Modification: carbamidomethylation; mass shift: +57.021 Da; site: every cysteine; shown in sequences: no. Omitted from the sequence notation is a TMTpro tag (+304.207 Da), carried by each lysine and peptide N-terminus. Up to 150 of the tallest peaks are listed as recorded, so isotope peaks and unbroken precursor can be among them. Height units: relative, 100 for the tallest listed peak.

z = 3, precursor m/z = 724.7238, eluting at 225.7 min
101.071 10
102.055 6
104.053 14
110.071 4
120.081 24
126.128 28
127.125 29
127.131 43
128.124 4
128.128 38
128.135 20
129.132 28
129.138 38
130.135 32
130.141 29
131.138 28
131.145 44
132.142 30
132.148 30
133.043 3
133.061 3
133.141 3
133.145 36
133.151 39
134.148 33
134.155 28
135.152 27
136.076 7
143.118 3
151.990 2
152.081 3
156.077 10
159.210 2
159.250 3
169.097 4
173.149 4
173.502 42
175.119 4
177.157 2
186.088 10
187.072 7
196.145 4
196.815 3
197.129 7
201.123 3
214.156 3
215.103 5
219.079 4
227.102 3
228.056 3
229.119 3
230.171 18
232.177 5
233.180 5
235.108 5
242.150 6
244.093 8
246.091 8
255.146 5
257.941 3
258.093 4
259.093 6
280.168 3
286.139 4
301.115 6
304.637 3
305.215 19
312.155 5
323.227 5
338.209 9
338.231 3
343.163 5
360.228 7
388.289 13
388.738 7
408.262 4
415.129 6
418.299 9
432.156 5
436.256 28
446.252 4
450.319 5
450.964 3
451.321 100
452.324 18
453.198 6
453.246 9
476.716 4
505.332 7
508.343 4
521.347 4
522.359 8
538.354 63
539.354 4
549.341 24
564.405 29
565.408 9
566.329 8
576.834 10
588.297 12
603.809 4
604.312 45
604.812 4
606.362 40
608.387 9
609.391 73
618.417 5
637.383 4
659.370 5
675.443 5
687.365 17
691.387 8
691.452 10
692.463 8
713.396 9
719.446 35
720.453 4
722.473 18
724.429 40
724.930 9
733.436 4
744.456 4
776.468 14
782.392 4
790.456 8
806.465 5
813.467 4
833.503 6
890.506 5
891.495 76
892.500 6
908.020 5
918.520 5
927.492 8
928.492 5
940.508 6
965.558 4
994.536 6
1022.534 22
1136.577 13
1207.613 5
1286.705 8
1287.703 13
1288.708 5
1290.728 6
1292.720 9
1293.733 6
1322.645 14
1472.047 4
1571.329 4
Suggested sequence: MLGLGDMNADQLASK
Posterior probability: 0.99
PTMs: only the fixed ones; Elemental formula: C80[13C]14H160N20[15N]4O29S2; Explained intensity: 65%; Bond coverage: 14 of 14; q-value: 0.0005; Protein: ATPase GET3 (Get3, O54984); Neutral mass: 2171.150 Da; Cleavage: one end was not made by the enzyme; Residues the ladder does not order: none
Fragment annotation: y1 (451.321), b6 (891.495), y3 (609.391), y2 (538.354), reporter ion (131.145), reporter ion (127.131), b3 (606.362), reporter ion (133.151), reporter ion (128.128), reporter ion (129.138), reporter ion (133.145), b4 (719.446), reporter ion (134.148), reporter ion (130.135), reporter ion (132.148), reporter ion (132.142), reporter ion (127.125), reporter ion (130.141), reporter ion (131.138), reporter ion (134.155), reporter ion (129.132), reporter ion (126.128), b1 (436.256), reporter ion (135.152), b2 (549.341), b7 (1022.534), reporter ion (128.135), whole tag (305.215), y4 (722.473), y1 isotope (452.324), immonium M (104.053), b10 (1322.645), b5 (776.468), b8 (1136.577), a4 (691.452), internal NA (186.088), immonium Q (101.071), internal DQ (244.093), internal MN (246.091), internal AD (187.072), internal NAD (301.115), internal QL (242.150), y5-17 (833.503), a7 (994.536), b6 isotope (892.500), internal DMNA (432.156), internal GLGD (343.163), b9 (1207.613), y6 (965.558), a2 (521.347), internal LGD (286.139), y2 isotope (539.354), reporter ion (128.124), b4 isotope (720.453), a1 (408.262), reporter ion (133.141), internal QL-28 (214.156)

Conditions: The sample was obtained from Mus musculus. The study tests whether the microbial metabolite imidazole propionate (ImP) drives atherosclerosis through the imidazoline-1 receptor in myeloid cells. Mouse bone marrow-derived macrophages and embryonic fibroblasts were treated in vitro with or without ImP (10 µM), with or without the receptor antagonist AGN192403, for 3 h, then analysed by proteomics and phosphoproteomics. Protein cleavage by trypsin. Spectra were recorded on Orbitrap Fusion using HCD fragmentation.